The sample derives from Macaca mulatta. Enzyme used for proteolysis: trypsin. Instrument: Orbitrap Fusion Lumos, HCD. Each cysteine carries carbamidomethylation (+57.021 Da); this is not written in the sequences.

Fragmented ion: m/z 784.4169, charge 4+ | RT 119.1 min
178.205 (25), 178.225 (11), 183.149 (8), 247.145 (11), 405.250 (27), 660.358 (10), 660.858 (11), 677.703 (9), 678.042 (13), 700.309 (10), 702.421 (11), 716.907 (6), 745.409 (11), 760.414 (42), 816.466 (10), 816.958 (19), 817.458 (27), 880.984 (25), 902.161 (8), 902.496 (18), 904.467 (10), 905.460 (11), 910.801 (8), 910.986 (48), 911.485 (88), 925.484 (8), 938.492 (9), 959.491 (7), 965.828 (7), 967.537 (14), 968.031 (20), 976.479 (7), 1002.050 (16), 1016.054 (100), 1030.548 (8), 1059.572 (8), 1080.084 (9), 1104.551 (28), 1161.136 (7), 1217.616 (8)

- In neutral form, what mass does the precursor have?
  Computed: 3133.638 Da. Method: (m/z − 1.00728) × 4.

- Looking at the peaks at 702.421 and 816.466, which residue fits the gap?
  Between the peaks lies a gap of 114.045, matching asparagine (N), for which the residue mass is 114.043.

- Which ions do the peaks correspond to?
  904.467 y8+
660.358 y11++
716.907 y12++
760.414 y13++
816.958 y14++
910.986 y16++
967.537 y17++
1016.054 y18++
677.703 y18+++
1080.084 y19++
910.801 y24+++
405.250 b3+
702.421 b6+
816.466 b7+
976.479 b8+
1104.551 b9+
938.492 b25+++
700.309 int. PTVNCQ
660.858 y11++ isotope
678.042 y18+++ isotope
817.458 y14++ isotope
911.485 y16++ isotope
968.031 y17++ isotope

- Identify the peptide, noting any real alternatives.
  KIYPTVNCQPLGMISLMKRPPGFSPFR 99%

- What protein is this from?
  Cystatin kininogen-type domain-containing protein (KNG1, G7MK69), residues 363 to 389.

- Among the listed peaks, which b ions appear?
  b3, b6, b7, b8, b9 and b25.